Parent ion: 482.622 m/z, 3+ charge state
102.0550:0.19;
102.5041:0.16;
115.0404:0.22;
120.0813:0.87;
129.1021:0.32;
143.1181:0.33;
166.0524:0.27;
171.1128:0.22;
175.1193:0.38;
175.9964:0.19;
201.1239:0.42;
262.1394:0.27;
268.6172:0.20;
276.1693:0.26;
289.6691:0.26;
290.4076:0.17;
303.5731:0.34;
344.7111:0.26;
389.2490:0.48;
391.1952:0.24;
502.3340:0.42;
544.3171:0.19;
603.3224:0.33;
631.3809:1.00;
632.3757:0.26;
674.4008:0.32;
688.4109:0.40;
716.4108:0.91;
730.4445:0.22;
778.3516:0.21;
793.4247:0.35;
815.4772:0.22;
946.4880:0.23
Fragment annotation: 631.3809: y5, 716.4108: b6, 389.2490: y3, 502.3340: y4, 688.4109: a6, 175.1193: y1, 603.3224: b5, 276.1693: y2, 730.4445: y6, 815.4772: b7, 102.0550: immonium E
Best match: VSRPYLVELLTR, 99%
Modifications: none
Elemental formula: C66H112N18O18
Calculated monoisotopic mass: 1444.8402 Da
Share of listed intensity explained: 43%
Protein: Capping protein inhibiting regulator of actin dynamics (CRACD, F1MW73)
Location: 1057-1068

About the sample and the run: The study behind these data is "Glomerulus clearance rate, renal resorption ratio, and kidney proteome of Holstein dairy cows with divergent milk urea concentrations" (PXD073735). The sample was taken from Bos taurus. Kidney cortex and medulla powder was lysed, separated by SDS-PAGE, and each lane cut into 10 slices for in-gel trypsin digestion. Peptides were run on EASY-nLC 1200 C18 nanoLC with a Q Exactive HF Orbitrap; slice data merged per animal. Sample conditions: strain: German Holstein; material: kidney cortex and medulla; medium: total mixed ration, 15% crude protein. Proteolysis: trypsin. The mass spectrometer used for acquisition was Q Exactive HF.